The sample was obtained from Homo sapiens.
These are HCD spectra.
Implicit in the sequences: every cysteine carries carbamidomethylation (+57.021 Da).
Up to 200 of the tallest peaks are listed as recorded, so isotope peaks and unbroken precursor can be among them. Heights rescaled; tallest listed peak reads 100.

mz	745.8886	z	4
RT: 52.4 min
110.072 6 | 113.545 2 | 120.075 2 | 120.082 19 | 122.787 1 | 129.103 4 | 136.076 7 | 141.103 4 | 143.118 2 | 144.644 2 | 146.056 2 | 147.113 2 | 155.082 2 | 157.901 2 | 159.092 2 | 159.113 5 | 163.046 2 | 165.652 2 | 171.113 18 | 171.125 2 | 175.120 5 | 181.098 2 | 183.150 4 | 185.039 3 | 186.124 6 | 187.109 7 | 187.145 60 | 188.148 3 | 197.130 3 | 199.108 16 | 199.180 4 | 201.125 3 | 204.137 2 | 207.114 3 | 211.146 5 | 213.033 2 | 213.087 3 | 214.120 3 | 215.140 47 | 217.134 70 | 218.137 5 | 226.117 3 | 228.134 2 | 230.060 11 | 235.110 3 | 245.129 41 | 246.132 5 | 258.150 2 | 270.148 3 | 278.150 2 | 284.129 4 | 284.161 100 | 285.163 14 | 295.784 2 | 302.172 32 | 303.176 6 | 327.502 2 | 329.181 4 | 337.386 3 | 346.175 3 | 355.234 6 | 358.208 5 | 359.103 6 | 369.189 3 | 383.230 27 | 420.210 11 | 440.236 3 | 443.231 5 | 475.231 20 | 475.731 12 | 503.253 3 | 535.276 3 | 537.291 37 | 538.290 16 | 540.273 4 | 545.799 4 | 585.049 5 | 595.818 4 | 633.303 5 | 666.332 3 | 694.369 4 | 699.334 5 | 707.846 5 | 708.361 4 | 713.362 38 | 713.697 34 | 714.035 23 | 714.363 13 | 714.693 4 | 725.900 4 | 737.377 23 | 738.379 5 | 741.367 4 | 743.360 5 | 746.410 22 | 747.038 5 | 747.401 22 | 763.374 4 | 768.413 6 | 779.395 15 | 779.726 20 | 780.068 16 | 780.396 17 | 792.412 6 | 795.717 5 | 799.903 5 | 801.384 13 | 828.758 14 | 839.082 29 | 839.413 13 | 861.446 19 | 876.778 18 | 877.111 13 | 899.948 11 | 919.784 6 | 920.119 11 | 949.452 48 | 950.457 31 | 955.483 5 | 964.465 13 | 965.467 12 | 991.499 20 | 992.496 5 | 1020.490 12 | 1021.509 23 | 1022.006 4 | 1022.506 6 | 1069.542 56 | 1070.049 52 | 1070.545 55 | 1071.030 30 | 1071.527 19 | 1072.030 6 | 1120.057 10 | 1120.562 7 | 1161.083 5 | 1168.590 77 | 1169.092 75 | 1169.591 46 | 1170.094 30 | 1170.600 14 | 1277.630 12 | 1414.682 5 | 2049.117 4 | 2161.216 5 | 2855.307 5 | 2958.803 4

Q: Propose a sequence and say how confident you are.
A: TLSVPFPTPLEAEIAHGSLAPDAEPHQR
How sure: firm, 99%
Alternatives: none

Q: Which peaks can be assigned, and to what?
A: y1 +R (175.120); y3 +HQ (440.236); y4 +P (537.291); y5 +E (666.332); y6 +A (737.377); y6²⁺ (369.189); y8 +PD (949.452); y8²⁺ (475.231); y9 +A (1020.490); y12 +GSL (1277.630); y13 +H (1414.682); y13²⁺ (707.846); y14²⁺ +A (743.360); y15²⁺ +I (799.903); y17²⁺ +AE (899.948); y18²⁺ +E (964.465); y20²⁺ +PL (1069.542); y20³⁺ (713.362); y21²⁺ +T (1120.057); y22²⁺ +P (1168.590); y22³⁺ (779.395); b2 +TL (215.140); b3 +S (302.172); y13-NH3²⁺ (699.334); b2-H2O (197.130); b3-H2O (284.161); b4-H2O (383.230); a2 (187.145); internal SV-CO (159.113); internal PT-CO (171.113); internal PT-H2O (181.098); internal PL-CO (183.150); internal SV (187.109); internal PT (199.108); internal LS (201.125); internal PL (211.146); internal PD (213.087); internal PF-CO (217.134); internal PF (245.129); internal GSLA (329.181); internal FPT (346.175); internal PFPT (443.231); internal PTPLE (538.290); imm. H (110.072); imm. F (120.082); a2 isotope (188.148); internal PF-CO isotope (218.137); internal PF isotope (246.132); b3-H2O isotope (285.163); b3 isotope (303.176); y8²⁺ isotope (475.731); y20³⁺ isotope (713.697); y20³⁺ 2nd isotope (714.035); y20³⁺ 3rd isotope (714.363); y6 isotope (738.379); y22³⁺ isotope (779.726); y22³⁺ 2nd isotope (780.068); y22³⁺ 3rd isotope (780.396); y8 isotope (950.457); y20²⁺ isotope (1070.049); y20²⁺ 2nd isotope (1070.545); y21²⁺ isotope (1120.562); y22²⁺ isotope (1169.092); y22²⁺ 2nd isotope (1169.591); y22²⁺ 3rd isotope (1170.094)

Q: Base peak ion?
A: m/z 284.161 = b3-H2O; the first 3 residues (TLS), charge 1+ after loss of water.

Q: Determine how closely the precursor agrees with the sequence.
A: A theoretical m/z of 745.8845 puts the error at +5.4 ppm.